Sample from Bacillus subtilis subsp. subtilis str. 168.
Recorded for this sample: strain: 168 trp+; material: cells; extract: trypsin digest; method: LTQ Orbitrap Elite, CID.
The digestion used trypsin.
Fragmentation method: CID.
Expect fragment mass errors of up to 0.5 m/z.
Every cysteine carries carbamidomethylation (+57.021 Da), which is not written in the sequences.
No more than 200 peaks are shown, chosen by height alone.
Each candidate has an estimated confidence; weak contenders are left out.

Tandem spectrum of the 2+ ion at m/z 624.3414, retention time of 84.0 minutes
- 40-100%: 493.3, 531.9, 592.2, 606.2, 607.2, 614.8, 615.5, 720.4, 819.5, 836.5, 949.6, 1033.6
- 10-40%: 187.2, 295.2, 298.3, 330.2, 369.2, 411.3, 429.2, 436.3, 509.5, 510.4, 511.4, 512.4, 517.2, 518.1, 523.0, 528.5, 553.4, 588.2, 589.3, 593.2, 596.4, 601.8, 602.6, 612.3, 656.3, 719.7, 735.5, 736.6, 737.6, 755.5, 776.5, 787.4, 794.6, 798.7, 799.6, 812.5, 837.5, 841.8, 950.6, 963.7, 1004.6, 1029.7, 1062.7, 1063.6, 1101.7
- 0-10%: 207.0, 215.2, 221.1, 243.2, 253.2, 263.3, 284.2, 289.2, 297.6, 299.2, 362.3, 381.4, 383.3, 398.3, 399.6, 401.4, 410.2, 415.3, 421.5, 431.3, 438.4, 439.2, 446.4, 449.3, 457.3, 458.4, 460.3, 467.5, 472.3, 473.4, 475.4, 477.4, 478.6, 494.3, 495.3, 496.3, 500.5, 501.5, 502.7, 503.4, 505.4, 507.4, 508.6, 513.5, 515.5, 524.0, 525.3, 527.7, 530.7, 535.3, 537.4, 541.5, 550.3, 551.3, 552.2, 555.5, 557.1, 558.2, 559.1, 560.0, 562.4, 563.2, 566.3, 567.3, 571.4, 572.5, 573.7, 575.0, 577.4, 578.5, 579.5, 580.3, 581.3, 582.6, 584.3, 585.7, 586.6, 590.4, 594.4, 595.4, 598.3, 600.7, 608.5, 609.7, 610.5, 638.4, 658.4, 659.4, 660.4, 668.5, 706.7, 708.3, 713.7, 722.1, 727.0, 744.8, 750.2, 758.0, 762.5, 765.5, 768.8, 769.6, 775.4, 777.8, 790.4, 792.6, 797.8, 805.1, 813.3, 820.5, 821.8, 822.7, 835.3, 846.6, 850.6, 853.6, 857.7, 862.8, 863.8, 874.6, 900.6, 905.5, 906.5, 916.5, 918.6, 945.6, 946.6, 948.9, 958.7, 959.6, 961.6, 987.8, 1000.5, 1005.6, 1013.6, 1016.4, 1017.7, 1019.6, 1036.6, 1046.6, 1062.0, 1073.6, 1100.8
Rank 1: TIDVVQVGFNR
Posterior probability: 99%
Molecular formula: C55H90N16O17
Calculated monoisotopic mass: 1246.6670 Da
Precursor mass error: +1.0 ppm
Share of listed intensity explained: 24%
Bond coverage: 9 of 10
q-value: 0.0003
Protein match: UPF0750 membrane protein YvjA (yvjA, O34792)
Residues: 187-197
Order not fixed by the main ion series: T1-I2
What each peak is: 289.2 -> y2 | 436.3 -> y3 | 493.3 -> y4 | 592.2 -> y5 | 720.4 -> y6 | 819.5 -> y7 | 918.6 -> y8 | 1033.6 -> y9 | 215.2 -> b2 | 330.2 -> b3 | 429.2 -> b4 | 755.5 -> b7 | 812.5 -> b8 | 959.6 -> b9 | 1073.6 -> b10 | 411.3 -> b4-H2O | 510.4 -> b5-H2O | 794.6 -> b8-H2O | 187.2 -> a2 | 615.5 -> precursor-H2O²⁺ | 494.3 -> y4+i | 593.2 -> y5+i | 820.5 -> y7+i